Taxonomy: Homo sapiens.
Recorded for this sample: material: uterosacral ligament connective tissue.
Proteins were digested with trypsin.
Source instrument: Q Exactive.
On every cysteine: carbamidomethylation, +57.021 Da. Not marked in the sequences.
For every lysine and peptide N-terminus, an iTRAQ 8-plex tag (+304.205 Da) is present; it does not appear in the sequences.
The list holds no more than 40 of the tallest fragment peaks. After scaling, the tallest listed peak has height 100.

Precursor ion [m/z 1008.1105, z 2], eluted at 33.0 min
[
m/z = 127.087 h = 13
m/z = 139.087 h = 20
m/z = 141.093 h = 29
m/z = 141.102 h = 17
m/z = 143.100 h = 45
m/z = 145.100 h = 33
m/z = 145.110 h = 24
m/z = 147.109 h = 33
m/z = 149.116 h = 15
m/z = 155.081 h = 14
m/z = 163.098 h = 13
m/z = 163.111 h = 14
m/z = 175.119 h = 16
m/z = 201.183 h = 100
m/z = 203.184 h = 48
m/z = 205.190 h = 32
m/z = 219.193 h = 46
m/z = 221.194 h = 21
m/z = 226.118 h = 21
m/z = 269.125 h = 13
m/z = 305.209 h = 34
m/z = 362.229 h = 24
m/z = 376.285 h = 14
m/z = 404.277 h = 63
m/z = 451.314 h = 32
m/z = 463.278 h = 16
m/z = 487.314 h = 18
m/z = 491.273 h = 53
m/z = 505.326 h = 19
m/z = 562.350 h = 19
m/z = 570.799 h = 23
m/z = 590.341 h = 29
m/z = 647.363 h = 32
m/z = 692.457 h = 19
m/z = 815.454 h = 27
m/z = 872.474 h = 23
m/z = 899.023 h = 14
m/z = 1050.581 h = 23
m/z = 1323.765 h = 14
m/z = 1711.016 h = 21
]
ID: VTVGKDDIQK
Conf.: 90%
Other contenders: none
Mods: only the fixed ones | Chemical formula: C68[13C]21H155N22[15N]3O26 | Calculated mass: 2014.2191 Da | Intensity explained: 21% | Bond coverage: 4 of 9 | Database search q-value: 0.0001 | Protein: Myosin-11 (MYH11, P35749) | Species: Homo sapiens | Observed mass: 2014.206 Da
Annotated peaks:
[
m/z = 127.087 h = 13 annotation = unknown
m/z = 139.087 h = 20 annotation = unknown
m/z = 141.093 h = 29 annotation = unknown
m/z = 141.102 h = 17 annotation = unknown
m/z = 143.100 h = 45 annotation = unknown
m/z = 145.100 h = 33 annotation = unknown
m/z = 145.110 h = 24 annotation = unknown
m/z = 147.109 h = 33 annotation = unknown
m/z = 149.116 h = 15 annotation = unknown
m/z = 155.081 h = 14 annotation = unknown
m/z = 163.098 h = 13 annotation = unknown
m/z = 163.111 h = 14 annotation = unknown
m/z = 175.119 h = 16 annotation = unknown
m/z = 201.183 h = 100 annotation = unknown
m/z = 203.184 h = 48 annotation = unknown
m/z = 205.190 h = 32 annotation = unknown
m/z = 219.193 h = 46 annotation = unknown
m/z = 221.194 h = 21 annotation = unknown
m/z = 226.118 h = 21 annotation = unknown
m/z = 269.125 h = 13 annotation = unknown
m/z = 305.209 h = 34 annotation = intact tag
m/z = 362.229 h = 24 annotation = unknown
m/z = 376.285 h = 14 annotation = a1
m/z = 404.277 h = 63 annotation = b1
m/z = 451.314 h = 32 annotation = y1
m/z = 463.278 h = 16 annotation = unknown
m/z = 487.314 h = 18 annotation = b2-H2O
m/z = 491.273 h = 53 annotation = unknown
m/z = 505.326 h = 19 annotation = b2
m/z = 562.350 h = 19 annotation = y2-NH3
m/z = 570.799 h = 23 annotation = unknown
m/z = 590.341 h = 29 annotation = unknown
m/z = 647.363 h = 32 annotation = unknown
m/z = 692.457 h = 19 annotation = y3
m/z = 815.454 h = 27 annotation = unknown
m/z = 872.474 h = 23 annotation = unknown
m/z = 899.023 h = 14 annotation = unknown
m/z = 1050.581 h = 23 annotation = unknown
m/z = 1323.765 h = 14 annotation = b7
m/z = 1711.016 h = 21 annotation = unknown
]